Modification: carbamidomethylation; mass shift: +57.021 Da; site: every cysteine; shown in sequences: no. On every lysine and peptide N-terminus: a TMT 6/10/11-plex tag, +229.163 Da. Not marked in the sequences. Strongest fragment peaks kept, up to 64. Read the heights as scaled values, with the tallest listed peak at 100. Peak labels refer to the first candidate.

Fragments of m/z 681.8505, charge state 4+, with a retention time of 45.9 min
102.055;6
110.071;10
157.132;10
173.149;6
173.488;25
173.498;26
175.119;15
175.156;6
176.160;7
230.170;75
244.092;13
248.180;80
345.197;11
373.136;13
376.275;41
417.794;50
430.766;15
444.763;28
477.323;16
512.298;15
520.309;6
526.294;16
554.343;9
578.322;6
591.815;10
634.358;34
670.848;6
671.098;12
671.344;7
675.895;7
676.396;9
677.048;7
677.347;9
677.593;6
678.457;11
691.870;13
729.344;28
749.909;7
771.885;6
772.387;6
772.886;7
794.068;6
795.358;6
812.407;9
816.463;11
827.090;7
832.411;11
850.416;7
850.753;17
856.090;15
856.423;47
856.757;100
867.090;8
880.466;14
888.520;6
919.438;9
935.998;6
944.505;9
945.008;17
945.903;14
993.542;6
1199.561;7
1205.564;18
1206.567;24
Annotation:
| m/z | ion |
|---|---|
| 376.275 | y1 |
| 477.323 | y2 |
| 417.794 | y3++ |
| 554.343 | y6++ |
| 634.358 | y7++ |
| 691.870 | y8++ |
| 771.885 | y9++ |
| 794.068 | y14+++ |
| 345.197 | b1 |
| 888.520 | b4 |
| 444.763 | b4++ |
| 526.294 | b5++ |
| 591.815 | b6++ |
| 729.344 | b8++ |
| 945.903 | b12++ |
| 677.347 | precursor-H2O++++ |
| 677.593 | precursor-NH3++++ |
| 102.055 | immonium E |
| 230.170 | intact tag |
| 772.387 | y9++ isotope |
| 772.886 | y9++ 2nd isotope |
Call: DKGEYMCDCGTDKTK (0.99)
Calculated mass: 2723.3740 Da; Intensity explained: 37%; Precursor neutral mass: 2723.373 Da

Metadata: The sample derives from Sus scrofa domesticus. Conditions of this sample: strain: Large White; material: myocardial tissue. The peptides come from proteins digested with trypsin. How were the spectra acquired? On Orbitrap Fusion, using HCD.